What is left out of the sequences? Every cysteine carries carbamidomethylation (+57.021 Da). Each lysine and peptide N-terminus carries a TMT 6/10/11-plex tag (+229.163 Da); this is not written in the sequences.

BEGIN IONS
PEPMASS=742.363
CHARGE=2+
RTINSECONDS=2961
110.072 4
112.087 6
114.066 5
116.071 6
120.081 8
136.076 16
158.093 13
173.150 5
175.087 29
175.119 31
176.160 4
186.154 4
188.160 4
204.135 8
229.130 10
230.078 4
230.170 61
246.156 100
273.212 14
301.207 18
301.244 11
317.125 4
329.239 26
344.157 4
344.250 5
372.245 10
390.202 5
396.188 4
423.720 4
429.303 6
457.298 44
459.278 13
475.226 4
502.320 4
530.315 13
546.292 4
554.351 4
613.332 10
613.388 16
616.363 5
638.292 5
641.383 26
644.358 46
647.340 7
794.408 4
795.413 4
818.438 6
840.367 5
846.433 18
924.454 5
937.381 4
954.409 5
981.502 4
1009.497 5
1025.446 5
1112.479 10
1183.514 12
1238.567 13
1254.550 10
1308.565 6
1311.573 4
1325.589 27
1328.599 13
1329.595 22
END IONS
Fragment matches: 175.119 [y1+ +R] | 246.156 [y2+ +A] | 475.226 [y5+ +GGD] | 638.292 [y6+ +Y] | 840.367 [y7+ +W[Oxidation]] | 954.409 [y8+ +N] | 1025.446 [y9+ +A] | 1112.479 [y10+ +S] | 1183.514 [y11+ +A] | 301.207 [b1+ +A] | 372.245 [b2+ +A] | 459.278 [b3+ +S] | 530.315 [b4+ +A] | 644.358 [b5+ +N] | 846.433 [b6+ +W[Oxidation]] | 1009.497 [b7+ +Y] | 1238.567 [b10+ +GGD] | 158.093 [y1-NH3+] | 229.130 [y2-NH3+] | 344.157 [y3-NH3+] | 937.381 [y8-NH3+] | 273.212 [a1+] | 344.250 [a2+] | 502.320 [a4+] | 616.363 [a5+] | 818.438 [a6+] | 981.502 [a7+] | 230.078 [internal GGD] | 317.125 [internal NW[Oxidation]] | 112.087 [immonium R-NH3] | 136.076 [immonium Y] | 230.170 [cleaved tag]
Best match: AASANW[Oxidation]YGGDAR 90%
Modifications: oxidation on W6 | Molecular formula: C61[13C]4H95N18[15N]O21 | Calculated monoisotopic mass: 1482.7054 Da | Explained intensity: 58% | Bond coverage: 9 of 11 | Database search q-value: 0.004 | Source protein: AT02348p (UQCR-C2, Q9VV75) | Residues: 237-248 | Protein's organism: Drosophila melanogaster | Measured neutral mass: 1482.711 Da | Order taken from the database: G8-D10

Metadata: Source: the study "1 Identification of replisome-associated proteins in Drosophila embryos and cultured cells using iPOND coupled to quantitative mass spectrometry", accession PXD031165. The specimen is from Drosophila melanogaster. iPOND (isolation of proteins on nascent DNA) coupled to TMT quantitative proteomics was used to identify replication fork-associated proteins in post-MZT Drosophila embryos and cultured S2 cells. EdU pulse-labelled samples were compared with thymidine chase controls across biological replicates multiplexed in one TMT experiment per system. Recorded for this sample: extract: iPOND streptavidin pull-down of EdU-labelled nascent chromatin; multiplexed conditions: EdU pulse and thymidine chase replicates. Enzyme: trypsin. The experiment used HCD for fragmentation.